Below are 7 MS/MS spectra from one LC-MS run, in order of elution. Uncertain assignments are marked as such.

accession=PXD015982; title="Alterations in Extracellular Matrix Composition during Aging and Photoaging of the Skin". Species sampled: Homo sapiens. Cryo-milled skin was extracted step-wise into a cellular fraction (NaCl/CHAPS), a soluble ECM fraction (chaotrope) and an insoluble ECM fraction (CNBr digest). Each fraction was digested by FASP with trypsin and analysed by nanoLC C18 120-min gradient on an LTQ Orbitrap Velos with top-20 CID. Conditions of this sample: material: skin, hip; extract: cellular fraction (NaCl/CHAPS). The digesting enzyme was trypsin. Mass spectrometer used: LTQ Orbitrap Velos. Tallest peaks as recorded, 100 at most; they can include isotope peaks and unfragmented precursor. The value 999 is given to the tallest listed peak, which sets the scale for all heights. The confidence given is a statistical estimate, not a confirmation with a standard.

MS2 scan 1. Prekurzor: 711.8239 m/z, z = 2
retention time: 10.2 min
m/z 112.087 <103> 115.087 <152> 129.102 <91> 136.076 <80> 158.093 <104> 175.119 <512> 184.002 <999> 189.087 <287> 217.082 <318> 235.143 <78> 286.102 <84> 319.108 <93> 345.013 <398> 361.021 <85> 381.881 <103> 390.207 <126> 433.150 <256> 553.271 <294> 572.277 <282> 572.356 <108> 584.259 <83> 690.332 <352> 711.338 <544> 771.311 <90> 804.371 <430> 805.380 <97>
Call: SESASRN[Deamidated]HYGSAR
Match probability: 0.85
Close rivals: other (0.15)
Chemical formula: C56H87N21O23; Monoisotopic mass: 1421.6284 Da; Error: +3.4 ppm
Fragment assignments: 175.119 -> y1, 390.207 -> y4, 553.271 -> y5, 690.332 -> y6, 217.082 -> b2, 158.093 -> y1-NH3, 286.102 -> b3-H2O, 189.087 -> a2, 112.087 -> imm. R-NH3, 136.076 -> imm. Y

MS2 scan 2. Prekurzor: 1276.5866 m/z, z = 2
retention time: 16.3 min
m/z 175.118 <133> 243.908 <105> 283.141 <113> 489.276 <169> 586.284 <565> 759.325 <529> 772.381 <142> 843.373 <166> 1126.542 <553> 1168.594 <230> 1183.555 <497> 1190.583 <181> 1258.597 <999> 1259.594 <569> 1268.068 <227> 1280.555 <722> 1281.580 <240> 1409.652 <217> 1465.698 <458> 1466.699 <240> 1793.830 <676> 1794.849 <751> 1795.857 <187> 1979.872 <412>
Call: GESGNKGEP[Oxidation]GSAGPQGPP[Oxidation]GPSGEEGKR
Match probability: 0.35
Close rivals: other (0.65)
Fragment assignments: 175.118 -> y1, 489.276 -> y4, 1126.542 -> y11, 1183.555 -> y12, 1465.698 -> y15, 1793.830 -> y19, 1979.872 -> y21, 759.325 -> b8, 1268.068 -> precursor-NH3++, 1466.699 -> y15 iso1

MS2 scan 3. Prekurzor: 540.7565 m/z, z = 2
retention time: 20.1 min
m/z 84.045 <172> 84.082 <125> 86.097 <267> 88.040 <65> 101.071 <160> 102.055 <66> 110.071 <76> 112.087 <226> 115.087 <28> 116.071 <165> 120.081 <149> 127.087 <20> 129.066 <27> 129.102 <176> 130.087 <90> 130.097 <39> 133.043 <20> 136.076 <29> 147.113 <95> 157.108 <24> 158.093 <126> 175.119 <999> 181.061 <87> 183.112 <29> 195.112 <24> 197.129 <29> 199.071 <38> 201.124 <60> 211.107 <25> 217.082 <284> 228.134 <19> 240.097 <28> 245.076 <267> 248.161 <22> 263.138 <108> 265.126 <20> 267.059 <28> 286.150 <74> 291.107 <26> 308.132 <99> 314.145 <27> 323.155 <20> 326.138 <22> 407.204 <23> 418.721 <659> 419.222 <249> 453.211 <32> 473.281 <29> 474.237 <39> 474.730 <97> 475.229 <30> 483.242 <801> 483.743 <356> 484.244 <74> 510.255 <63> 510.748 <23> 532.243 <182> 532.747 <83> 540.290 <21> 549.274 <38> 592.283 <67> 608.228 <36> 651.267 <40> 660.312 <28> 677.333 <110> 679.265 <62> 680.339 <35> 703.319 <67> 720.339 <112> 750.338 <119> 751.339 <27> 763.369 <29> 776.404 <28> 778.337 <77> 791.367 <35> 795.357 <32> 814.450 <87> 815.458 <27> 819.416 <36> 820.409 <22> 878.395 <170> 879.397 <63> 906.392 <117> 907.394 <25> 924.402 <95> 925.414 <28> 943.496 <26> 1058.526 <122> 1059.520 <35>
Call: DEVQNAVQR + a sodium ion in place of a proton (+21.982 Da) (site open)
Match probability: 0.90
Fragment assignments: 175.119 -> y1, 473.281 -> y4, 814.450 -> y7, 943.496 -> y8, 267.059 -> b2, 608.228 -> b5, 679.265 -> b6, 778.337 -> b7, 906.392 -> b8, 157.108 -> y1-H2O, 158.093 -> y1-NH3, 286.150 -> y2-NH3, 651.267 -> a6, 750.338 -> a7, 878.395 -> a8, 532.243 -> precursor-NH3++, 314.145 -> internal QNA, 84.045 -> imm. E-H2O, 101.071 -> imm. Q, 102.055 -> imm. E, 112.087 -> imm. R-NH3, 532.747 -> precursor-NH3++ iso1, 751.339 -> a7 iso1, 815.458 -> y7 iso1, 879.397 -> a8 iso1, 907.394 -> b8 iso1

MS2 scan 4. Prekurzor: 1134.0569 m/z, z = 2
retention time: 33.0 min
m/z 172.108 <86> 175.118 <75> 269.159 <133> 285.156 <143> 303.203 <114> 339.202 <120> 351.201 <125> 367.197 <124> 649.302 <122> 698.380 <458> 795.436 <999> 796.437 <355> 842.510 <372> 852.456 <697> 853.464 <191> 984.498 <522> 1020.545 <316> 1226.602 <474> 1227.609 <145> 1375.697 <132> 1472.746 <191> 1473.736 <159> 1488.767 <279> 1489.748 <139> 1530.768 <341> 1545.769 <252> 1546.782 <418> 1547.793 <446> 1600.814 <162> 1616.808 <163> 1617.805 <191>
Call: GEGGPP[Oxidation]GVAGPPGGSGPAGPP[Oxidation]GPQGVK
Match probability: 0.25
Close rivals: GEGGPPGVAGPP[Oxidation]GGSGPAGPP[Oxidation]GPQGVK (0.05); other (0.70)
Fragment assignments (best match): 303.203 -> y3, 698.380 -> y7, 795.436 -> y8, 852.456 -> y9, 1020.545 -> y11, 1375.697 -> y16, 1472.746 -> y17, 1600.814 -> y19, 285.156 -> internal QGV, 367.197 -> internal PP[Oxidation]GV, 796.437 -> y8 iso1, 853.464 -> y9 iso1

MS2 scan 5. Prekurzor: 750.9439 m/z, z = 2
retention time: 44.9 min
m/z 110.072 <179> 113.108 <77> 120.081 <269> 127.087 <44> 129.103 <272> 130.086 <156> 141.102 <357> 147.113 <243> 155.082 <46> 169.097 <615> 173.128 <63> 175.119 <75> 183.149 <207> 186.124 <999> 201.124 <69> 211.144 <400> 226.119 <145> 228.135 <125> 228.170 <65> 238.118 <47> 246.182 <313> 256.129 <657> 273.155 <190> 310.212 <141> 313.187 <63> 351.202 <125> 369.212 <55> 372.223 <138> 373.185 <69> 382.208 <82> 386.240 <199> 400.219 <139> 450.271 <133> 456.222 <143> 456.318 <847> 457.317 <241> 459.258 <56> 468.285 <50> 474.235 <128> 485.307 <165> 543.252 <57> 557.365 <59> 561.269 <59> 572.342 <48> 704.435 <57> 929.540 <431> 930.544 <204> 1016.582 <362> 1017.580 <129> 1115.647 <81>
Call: ISK[Carbamidomethyl]VSPGAFTPLVK
Match probability: 0.90
Chemical formula: C70H117N17O19; Monoisotopic mass: 1499.8712 Da; Error: +1.4 ppm
Fragment assignments: 147.113 -> y1, 246.182 -> y2, 456.318 -> y4, 557.365 -> y5, 704.435 -> y6, 929.540 -> y9, 1016.582 -> y10, 1115.647 -> y11, 201.124 -> b2, 386.240 -> b3, 485.307 -> b4, 572.342 -> b5, 129.103 -> y1-H2O, 130.086 -> y1-NH3, 228.170 -> y2-H2O, 369.212 -> b3-NH3, 468.285 -> b4-NH3, 173.128 -> a2, 457.317 -> a4, 226.119 -> internal PGA, 310.212 -> internal PLV, 372.223 -> internal SK[Carbamidomethyl]V, 373.185 -> internal PGAF, 459.258 -> internal SK[Carbamidomethyl]VS, 474.235 -> internal PGAFT, 120.081 -> imm. F, 930.544 -> y9 iso1, 1017.580 -> y10 iso1

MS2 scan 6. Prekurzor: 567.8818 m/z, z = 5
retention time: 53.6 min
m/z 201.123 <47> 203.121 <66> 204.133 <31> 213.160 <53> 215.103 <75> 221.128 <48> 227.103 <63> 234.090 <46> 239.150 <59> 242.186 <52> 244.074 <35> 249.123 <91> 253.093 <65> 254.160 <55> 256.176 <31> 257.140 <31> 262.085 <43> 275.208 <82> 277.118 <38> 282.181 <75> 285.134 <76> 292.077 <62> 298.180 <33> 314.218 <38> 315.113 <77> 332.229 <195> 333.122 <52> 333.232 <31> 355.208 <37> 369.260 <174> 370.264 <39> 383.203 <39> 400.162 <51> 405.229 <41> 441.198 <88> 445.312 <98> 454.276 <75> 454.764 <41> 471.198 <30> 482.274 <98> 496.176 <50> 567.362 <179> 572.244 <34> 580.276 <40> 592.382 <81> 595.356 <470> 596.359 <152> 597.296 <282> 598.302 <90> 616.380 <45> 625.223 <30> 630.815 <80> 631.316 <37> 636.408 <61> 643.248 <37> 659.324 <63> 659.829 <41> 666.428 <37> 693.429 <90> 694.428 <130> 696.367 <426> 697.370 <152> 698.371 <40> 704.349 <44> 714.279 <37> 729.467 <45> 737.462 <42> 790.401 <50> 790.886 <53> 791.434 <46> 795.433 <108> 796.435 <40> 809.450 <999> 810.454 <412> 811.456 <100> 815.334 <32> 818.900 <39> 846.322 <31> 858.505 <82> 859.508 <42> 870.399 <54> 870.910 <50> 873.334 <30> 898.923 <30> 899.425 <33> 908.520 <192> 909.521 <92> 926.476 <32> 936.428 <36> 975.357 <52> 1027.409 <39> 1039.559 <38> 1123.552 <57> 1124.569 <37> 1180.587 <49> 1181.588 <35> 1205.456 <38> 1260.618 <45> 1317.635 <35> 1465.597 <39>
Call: LVRPEVDVMC[Carbamidomethyl]TAFHDNEETFLK[Carbamidomethyl]K
Match probability: 0.55
Close rivals: LVRPEVDVMC[Carbamidomethyl]TAFHDNEETFLKK[Carbamidomethyl] (0.15); other (0.30)
Fragment assignments (best match): 332.229 -> y2, 445.312 -> y3, 592.382 -> y4, 693.429 -> y5, 1180.587 -> y9, 1317.635 -> y10, 659.324 -> y10++, 818.900 -> y13++, 898.923 -> y14++, 213.160 -> b2, 369.260 -> b3, 595.356 -> b5, 298.180 -> b5++, 694.428 -> b6, 809.450 -> b7, 405.229 -> b7++, 908.520 -> b8, 454.764 -> b8++, 1039.559 -> b9, 314.218 -> y2-H2O, 791.434 -> b7-H2O, 567.362 -> a5, 666.428 -> a6, 215.103 -> internal VD, 221.128 -> internal TF-CO, 227.103 -> internal PE, 234.090 -> internal C[Carbamidomethyl]T-CO, 244.074 -> internal C[Carbamidomethyl]T-H2O, 249.123 -> internal TF, 253.093 -> internal HD, 254.160 -> internal RP, 256.176 -> internal VR, 257.140 -> internal FH-CO, 262.085 -> internal C[Carbamidomethyl]T, 285.134 -> internal FH, 292.077 -> internal MC[Carbamidomethyl], 315.113 -> internal C[Carbamidomethyl]TA-H2O, 333.122 -> internal C[Carbamidomethyl]TA, 383.203 -> internal RPE, 400.162 -> internal FHD, 441.198 -> internal PEVD, 471.198 -> internal AFHD, 482.274 -> internal VRPE, 496.176 -> internal HDNE, 333.232 -> y2 iso1, 370.264 -> b3 iso1, 596.359 -> b5 iso1, 659.829 -> y10++ iso1, 810.454 -> b7 iso1, 811.456 -> b7 iso2, 899.425 -> y14++ iso1, 909.521 -> b8 iso1, 1181.588 -> y9 iso1

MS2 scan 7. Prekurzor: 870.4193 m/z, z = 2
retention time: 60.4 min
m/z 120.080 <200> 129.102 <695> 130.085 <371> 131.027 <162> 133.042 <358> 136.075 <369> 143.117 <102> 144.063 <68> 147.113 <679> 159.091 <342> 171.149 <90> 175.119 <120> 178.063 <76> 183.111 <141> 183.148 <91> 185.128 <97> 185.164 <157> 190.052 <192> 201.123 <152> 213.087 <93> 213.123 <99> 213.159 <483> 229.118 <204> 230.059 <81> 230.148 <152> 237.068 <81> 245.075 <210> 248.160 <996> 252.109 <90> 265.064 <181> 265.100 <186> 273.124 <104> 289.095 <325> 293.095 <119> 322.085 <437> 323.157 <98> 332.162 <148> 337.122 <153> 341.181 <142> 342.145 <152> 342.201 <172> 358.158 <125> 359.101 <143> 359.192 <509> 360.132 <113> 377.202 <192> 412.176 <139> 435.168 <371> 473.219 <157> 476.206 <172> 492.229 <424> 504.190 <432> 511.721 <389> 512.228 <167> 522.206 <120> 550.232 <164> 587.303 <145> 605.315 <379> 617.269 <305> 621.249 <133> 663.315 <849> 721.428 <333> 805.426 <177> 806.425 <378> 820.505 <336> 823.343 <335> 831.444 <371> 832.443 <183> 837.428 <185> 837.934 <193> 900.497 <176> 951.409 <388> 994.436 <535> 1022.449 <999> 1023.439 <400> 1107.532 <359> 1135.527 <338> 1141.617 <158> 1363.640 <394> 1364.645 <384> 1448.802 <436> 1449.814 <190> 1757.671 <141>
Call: M[Oxidation]YGIS[Dehydrated]LC[Carbamidomethyl]QAILDETK
Match probability: 0.75
Close rivals: other (0.25)
Fragment assignments: 147.113 -> y1, 248.160 -> y2, 377.202 -> y3, 492.229 -> y4, 605.315 -> y5, 550.232 -> b5, 663.315 -> b6, 823.343 -> b7, 951.409 -> b8, 1022.449 -> b9, 1135.527 -> b10, 1363.640 -> b12, 129.102 -> y1-H2O, 130.085 -> y1-NH3, 230.148 -> y2-H2O, 359.192 -> y3-H2O, 587.303 -> y5-H2O, 293.095 -> b2-H2O, 1107.532 -> a10, 342.201 -> internal ILD, 358.158 -> internal LDE, 360.132 -> internal C[Carbamidomethyl]QA, 473.219 -> internal LC[Carbamidomethyl]QA, 133.042 -> imm. C(cam), 136.075 -> imm. Y, 1364.645 -> b12 iso1